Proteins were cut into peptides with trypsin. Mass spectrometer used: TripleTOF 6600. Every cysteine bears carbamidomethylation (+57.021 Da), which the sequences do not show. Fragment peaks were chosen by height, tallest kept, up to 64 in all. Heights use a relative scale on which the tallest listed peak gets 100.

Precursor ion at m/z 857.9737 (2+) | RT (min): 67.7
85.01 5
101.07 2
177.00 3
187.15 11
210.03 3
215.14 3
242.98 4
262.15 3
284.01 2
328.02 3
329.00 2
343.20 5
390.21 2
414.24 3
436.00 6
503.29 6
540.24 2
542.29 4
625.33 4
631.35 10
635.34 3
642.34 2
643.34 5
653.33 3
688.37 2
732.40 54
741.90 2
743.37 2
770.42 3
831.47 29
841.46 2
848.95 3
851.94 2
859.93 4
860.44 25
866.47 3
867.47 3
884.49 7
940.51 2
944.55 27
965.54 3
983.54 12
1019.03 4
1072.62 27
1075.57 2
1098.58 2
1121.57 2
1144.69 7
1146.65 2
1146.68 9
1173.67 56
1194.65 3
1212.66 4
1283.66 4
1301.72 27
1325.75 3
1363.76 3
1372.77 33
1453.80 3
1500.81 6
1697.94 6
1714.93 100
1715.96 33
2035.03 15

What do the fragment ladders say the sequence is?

Precursor m/z = 857.9737, charge = 2+, neutral mass = 1713.933 Da.

For the y series, read from the C-terminus and start from water plus a proton (19.018):
y2 262.15: +243.13 = a gap, perhaps D + K, or R + S
y3 390.21: +128.06 = Q
y4 503.29: +113.08 = L/I
y5 631.35: +128.06 = Q
y6 732.40: +101.05 = T
y7 831.47: +99.07 = V
y8 944.55: +113.08 = L/I
y9 1072.62: +128.07 = Q
y10 1173.67: +101.05 = T
y11 1301.72: +128.05 = Q
y12 1372.77: +71.05 = A
y13 1500.81: +128.04 = Q
Subtract the last y ion from the whole peptide (MH+): 214.13 = a gap, perhaps L/I + T

From the N-terminus, the b series, with one proton (1.007) as its origin:
b2 215.14: +214.13 = a gap, perhaps L/I + T
b3 343.20: +128.06 = Q
b4 414.24: +71.04 = A
b5 542.29: +128.05 = Q
b6 643.34: +101.05 = T
b8 884.49: +241.15 = a gap, perhaps L/I + Q
b9 983.54: +99.05 = V
b11 1212.66: +229.12 = a gap, perhaps Q + T
b12 1325.75: +113.09 = L/I
b13 1453.80: +128.05 = Q
The last b ion falls 243.13 short of MH+ minus water, which corresponds to a gap, perhaps D + K, or R + S

So far the sequence reads {214.13}QAQTQLVTQLQ{243.13}, with masses in place of the unread parts. Each L may be isoleucine.

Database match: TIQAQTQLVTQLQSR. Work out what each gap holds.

214.13 Da is TI, whose residues add up to 214.132.
243.13 Da is SR, whose residues add up to 243.133.
Total: 1713.937 Da calculated, 1713.933 Da from the precursor.

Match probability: 0.99
Identified fragments: 262.15 -> y2; 390.21 -> y3; 503.29 -> y4; 631.35 -> y5; 732.40 -> y6; 831.47 -> y7; 944.55 -> y8; 1072.62 -> y9; 1173.67 -> y10; 1301.72 -> y11; 1372.77 -> y12; 1500.81 -> y13; 215.14 -> b2; 343.20 -> b3; 414.24 -> b4; 542.29 -> b5; 643.34 -> b6; 884.49 -> b8; 983.54 -> b9; 1212.66 -> b11; 1325.75 -> b12; 1453.80 -> b13; 741.90 -> y13-18^2; 625.33 -> b6-18; 866.47 -> b8-18; 867.47 -> b8-17; 965.54 -> b9-18; 1194.65 -> b11-18; 187.15 -> a2; 101.07 -> Q immonium